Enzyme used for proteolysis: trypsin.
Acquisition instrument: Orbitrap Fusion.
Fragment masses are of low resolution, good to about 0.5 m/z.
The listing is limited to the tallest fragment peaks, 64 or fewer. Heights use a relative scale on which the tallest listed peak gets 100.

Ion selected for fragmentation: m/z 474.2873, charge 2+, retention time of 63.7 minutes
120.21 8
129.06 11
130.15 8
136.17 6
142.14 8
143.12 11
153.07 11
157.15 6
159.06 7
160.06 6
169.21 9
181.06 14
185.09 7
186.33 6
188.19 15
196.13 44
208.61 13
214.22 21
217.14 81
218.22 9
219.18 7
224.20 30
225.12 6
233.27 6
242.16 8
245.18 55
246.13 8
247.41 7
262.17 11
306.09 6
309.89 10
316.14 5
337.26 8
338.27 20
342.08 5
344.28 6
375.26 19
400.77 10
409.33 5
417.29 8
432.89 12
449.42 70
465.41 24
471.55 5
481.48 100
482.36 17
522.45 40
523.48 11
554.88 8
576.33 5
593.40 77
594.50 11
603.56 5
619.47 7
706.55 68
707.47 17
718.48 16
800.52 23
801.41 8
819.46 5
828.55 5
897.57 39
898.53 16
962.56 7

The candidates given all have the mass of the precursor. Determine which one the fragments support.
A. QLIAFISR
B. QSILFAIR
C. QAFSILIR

A: QLIAFISR.

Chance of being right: 99%
Identified fragments:
y5: 593.40
y6: 706.55
y2-NH3: 245.18
y4: 522.45
b2-H2O: 224.20
precursor-H2O++: 465.41
a2: 214.22
b3-NH3: 338.27
y3: 375.26
y6 13C: 707.47
y4 13C: 523.48
y2: 262.17
y5 13C: 594.50
b2: 242.16
b3-H2O: 337.26
immonium F: 120.21
y1-H2O: 157.15
b4-NH3: 409.33
y7: 819.46
y5-NH3: 576.33